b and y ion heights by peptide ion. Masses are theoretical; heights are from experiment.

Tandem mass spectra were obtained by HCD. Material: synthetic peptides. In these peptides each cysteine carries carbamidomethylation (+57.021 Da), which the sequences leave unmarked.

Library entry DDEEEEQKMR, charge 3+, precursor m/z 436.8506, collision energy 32
    175.119 -> 100 [y_1]
    231.061 -> 38 [b_2]
    306.159 -> 56 [y_2]
    346.181 -> 6 [y_5++]
    410.703 -> 25 [y_6++]
    434.254 -> 38 [y_3]
    475.224 -> 38 [y_7++]
    539.745 -> 25 [y_8++]
    562.313 -> 38 [y_4]
    597.259 -> 6 [y_9++]
    691.356 -> 31 [y_5]
    820.398 -> 38 [y_6]

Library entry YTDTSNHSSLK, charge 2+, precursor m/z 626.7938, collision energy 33
    147.113 -> 44 [y_1]
    265.118 -> 37 [b_2]
    347.229 -> 16 [y_3]
    434.261 -> 26 [y_4]
    494.738 -> 31 [y_9++]
    545.262 -> 53 [y_10++]
    571.320 -> 24 [y_5]
    685.363 -> 22 [y_6]
    772.395 -> 26 [y_7]
    873.442 -> 61 [y_8]
    988.469 -> 100 [y_9]
    993.391 -> 15 [b_9]
    1089.517 -> 59 [y_10]

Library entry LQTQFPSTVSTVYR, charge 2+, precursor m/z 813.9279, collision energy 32
    175.119 -> 3 [y_1]
    242.150 -> 21 [b_2]
    338.182 -> 3 [y_2]
    343.198 -> 5 [b_3]
    471.256 -> 2 [b_4]
    505.269 -> 4 [y_9++]
    538.298 -> 1 [y_4]
    578.803 -> 3 [y_10++]
    618.325 -> 3 [b_5]
    625.330 -> 6 [y_5]
    724.399 -> 4 [y_6]
    825.446 -> 3 [y_7]
    912.479 -> 6 [y_8]
    1009.531 -> 100 [y_9]
    1156.600 -> 28 [y_10]
    1284.658 -> 8 [y_11]
    1385.706 -> 24 [y_12]

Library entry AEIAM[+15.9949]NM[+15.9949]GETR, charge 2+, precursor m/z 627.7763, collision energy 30
    175.119 -> 11 [y_1]
    201.087 -> 99 [b_2]
    276.167 -> 28 [y_2]
    314.171 -> 43 [b_3]
    362.158 -> 1 [y_6++]
    385.208 -> 12 [b_4]
    405.209 -> 4 [y_3]
    435.676 -> 25 [y_7++]
    462.231 -> 26 [y_4]
    471.194 -> 43 [y_8++]
    527.736 -> 47 [y_9++]
    532.244 -> 4 [b_5]
    592.258 -> 4 [y_10++]
    609.266 -> 16 [y_5]
    723.309 -> 62 [y_6]
    793.322 -> 2 [b_7]
    870.344 -> 62 [y_7]
    941.382 -> 100 [y_8]
    1054.466 -> 23 [y_9]

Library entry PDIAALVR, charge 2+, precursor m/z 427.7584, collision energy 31
    175.119 -> 22 [y_1]
    213.087 -> 100 [b_2]
    274.187 -> 5 [y_2]
    326.171 -> 18 [b_3]
    387.271 -> 11 [y_3]
    397.208 -> 4 [b_4]
    458.309 -> 41 [y_4]
    468.245 -> 2 [b_5]
    529.346 -> 87 [y_5]
    642.430 -> 77 [y_6]
    757.457 -> 95 [y_7]

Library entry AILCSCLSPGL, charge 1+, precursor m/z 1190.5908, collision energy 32
    185.128 -> 59 [b_2]
    286.176 -> 100 [y_3]
    298.213 -> 78 [b_3]
    373.208 -> 55 [y_4]
    458.243 -> 50 [b_4]
    545.275 -> 55 [b_5]
    705.306 -> 63 [b_6]
    818.390 -> 21 [b_7]
    905.422 -> 17 [b_8]

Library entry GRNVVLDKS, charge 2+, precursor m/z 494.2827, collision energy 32
    106.050 -> 2 [y_1]
    214.130 -> 2 [b_2]
    234.145 -> 18 [y_2]
    263.658 -> 2 [b_5++]
    328.173 -> 4 [b_3]
    349.172 -> 8 [y_3]
    427.241 -> 17 [b_4]
    441.761 -> 2 [b_8++]
    462.256 -> 4 [y_4]
    526.310 -> 50 [b_5]
    561.324 -> 1 [y_5]
    639.394 -> 53 [b_6]
    754.421 -> 100 [b_7]
    882.516 -> 2 [b_8]

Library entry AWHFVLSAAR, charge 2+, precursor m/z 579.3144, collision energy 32
    175.119 -> 5 [y_1]
    258.124 -> 4 [b_2]
    317.193 -> 2 [y_3]
    395.183 -> 35 [b_3]
    404.225 -> 8 [y_4]
    450.756 -> 100 [y_8++]
    517.309 -> 22 [y_5]
    542.251 -> 8 [b_4]
    543.796 -> 7 [y_9++]
    616.378 -> 47 [y_6]
    641.319 -> 4 [b_5]
    754.404 -> 1 [b_6]
    763.446 -> 81 [y_7]
    900.505 -> 24 [y_8]

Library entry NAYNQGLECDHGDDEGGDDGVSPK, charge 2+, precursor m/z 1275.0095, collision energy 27
    147.113 -> 6 [y_1]
    186.087 -> 9 [b_2]
    244.166 -> 49 [y_2]
    331.198 -> 74 [y_3]
    349.151 -> 11 [b_3]
    463.194 -> 9 [b_4]
    487.287 -> 100 [y_5]
    591.252 -> 14 [b_5]
    602.314 -> 43 [y_6]
    761.358 -> 14 [b_7]
    831.384 -> 29 [y_9]
    890.400 -> 9 [b_8]
    960.427 -> 40 [y_10]
    979.887 -> 17 [y_19++]
    1043.916 -> 11 [y_20++]
    1075.454 -> 29 [y_11]
    1100.938 -> 34 [y_21++]
    1165.458 -> 11 [b_10]
    1182.469 -> 37 [y_22++]
    1217.988 -> 6 [y_23++]
    1247.502 -> 37 [y_13]
    1302.517 -> 26 [b_11]
    1384.561 -> 29 [y_14]
    1474.565 -> 20 [b_13]
    1499.588 -> 9 [y_15]
    1589.592 -> 31 [b_14]
    1659.619 -> 17 [y_16]
    1718.635 -> 9 [b_15]
    1788.661 -> 17 [y_17]
    1947.705 -> 14 [b_18]